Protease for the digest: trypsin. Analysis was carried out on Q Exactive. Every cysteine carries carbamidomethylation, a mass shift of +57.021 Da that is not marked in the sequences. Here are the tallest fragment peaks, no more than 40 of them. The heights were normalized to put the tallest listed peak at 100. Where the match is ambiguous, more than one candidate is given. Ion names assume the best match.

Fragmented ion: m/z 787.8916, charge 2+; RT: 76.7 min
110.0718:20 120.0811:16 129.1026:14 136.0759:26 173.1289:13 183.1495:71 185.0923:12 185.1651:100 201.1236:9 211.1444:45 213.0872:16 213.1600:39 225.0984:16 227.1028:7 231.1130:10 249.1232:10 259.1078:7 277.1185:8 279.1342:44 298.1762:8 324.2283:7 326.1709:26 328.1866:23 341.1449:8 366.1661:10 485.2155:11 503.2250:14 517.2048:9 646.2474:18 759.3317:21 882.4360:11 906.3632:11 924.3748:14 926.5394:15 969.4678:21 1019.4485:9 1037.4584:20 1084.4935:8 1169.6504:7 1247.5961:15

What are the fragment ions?
279.1342 y2 | 366.1661 y3 | 503.2250 y4 | 924.3748 y7 | 1037.4584 y8 | 1247.5961 y10 | 213.1600 b2 | 328.1866 b3 | 485.2155 y4-H2O | 906.3632 y7-H2O | 1019.4485 y8-H2O | 185.1651 a2 | 183.1495 PI-CO internal | 185.0923 SP internal | 211.1444 PI internal | 213.0872 DP internal | 225.0984 HS internal | 324.2283 PII internal | 326.1709 LDP internal | 517.2048 EYHS internal | 110.0718 imm(H) | 136.0759 imm(Y)

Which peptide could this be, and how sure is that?
VLDPIIEEYHSPY - almost certain, 99%